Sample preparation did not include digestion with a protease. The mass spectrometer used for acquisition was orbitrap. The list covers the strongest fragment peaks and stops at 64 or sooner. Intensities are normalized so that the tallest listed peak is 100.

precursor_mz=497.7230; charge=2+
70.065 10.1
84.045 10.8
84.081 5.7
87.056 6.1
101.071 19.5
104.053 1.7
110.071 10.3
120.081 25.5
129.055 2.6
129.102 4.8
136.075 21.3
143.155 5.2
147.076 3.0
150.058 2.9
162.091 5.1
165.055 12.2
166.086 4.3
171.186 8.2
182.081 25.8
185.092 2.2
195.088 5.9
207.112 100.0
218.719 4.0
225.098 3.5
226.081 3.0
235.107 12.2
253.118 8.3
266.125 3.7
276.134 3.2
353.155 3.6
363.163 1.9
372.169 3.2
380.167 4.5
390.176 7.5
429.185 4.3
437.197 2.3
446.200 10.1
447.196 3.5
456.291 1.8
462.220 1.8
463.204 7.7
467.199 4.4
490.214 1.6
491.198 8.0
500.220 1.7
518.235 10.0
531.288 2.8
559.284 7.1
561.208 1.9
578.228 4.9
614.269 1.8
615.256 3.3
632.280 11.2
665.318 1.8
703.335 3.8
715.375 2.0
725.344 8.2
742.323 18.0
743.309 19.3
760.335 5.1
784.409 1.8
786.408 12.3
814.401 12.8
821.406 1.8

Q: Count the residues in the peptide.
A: Number of residues: 9.

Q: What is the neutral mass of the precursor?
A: 993.431 Da, i.e. (m/z − 1.00728) × 2.

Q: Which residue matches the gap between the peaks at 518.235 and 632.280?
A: The gap amounts to 114.045; the matching residue is asparagine (N) at residue mass 114.043.

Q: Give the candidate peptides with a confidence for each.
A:
  SFQNAGHSF (prob. 99%)

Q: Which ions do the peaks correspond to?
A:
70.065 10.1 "?"
84.045 10.8 "imm. Q-NH3"
84.081 5.7 "?"
87.056 6.1 "imm. N"
101.071 19.5 "imm. Q"
104.053 1.7 "?"
110.071 10.3 "imm. H"
120.081 25.5 "imm. F"
129.055 2.6 "?"
129.102 4.8 "?"
136.075 21.3 "?"
143.155 5.2 "?"
147.076 3.0 "?"
150.058 2.9 "?"
162.091 5.1 "?"
165.055 12.2 "?"
166.086 4.3 "y1"
171.186 8.2 "?"
182.081 25.8 "?"
185.092 2.2 "?"
195.088 5.9 "int GH"
207.112 100.0 "a2"
218.719 4.0 "?"
225.098 3.5 "int HS"
226.081 3.0 "?"
235.107 12.2 "b2"
253.118 8.3 "y2"
266.125 3.7 "int AGH"
276.134 3.2 "int FQ"
353.155 3.6 "int AGHS"
363.163 1.9 "b3"
372.169 3.2 "y3-H2O"
380.167 4.5 "int NAGH"
390.176 7.5 "y3"
429.185 4.3 "y4-H2O"
437.197 2.3 "?"
446.200 10.1 "?"
447.196 3.5 "y4"
456.291 1.8 "?"
462.220 1.8 "?"
463.204 7.7 "?"
467.199 4.4 "?"
490.214 1.6 "?"
491.198 8.0 "?"
500.220 1.7 "y5-H2O"
518.235 10.0 "y5"
531.288 2.8 "?"
559.284 7.1 "?"
561.208 1.9 "?"
578.228 4.9 "?"
614.269 1.8 "y6-H2O"
615.256 3.3 "y6-NH3"
632.280 11.2 "y6"
665.318 1.8 "?"
703.335 3.8 "?"
715.375 2.0 "?"
725.344 8.2 "?"
742.323 18.0 "b7"
743.309 19.3 "y7-NH3"
760.335 5.1 "y7"
784.409 1.8 "?"
786.408 12.3 "?"
814.401 12.8 "?"
821.406 1.8 "?"

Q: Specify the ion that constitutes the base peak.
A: At m/z 207.112 the ion is a2, which denotes the first 2 residues (SF), charge 1+, minus CO.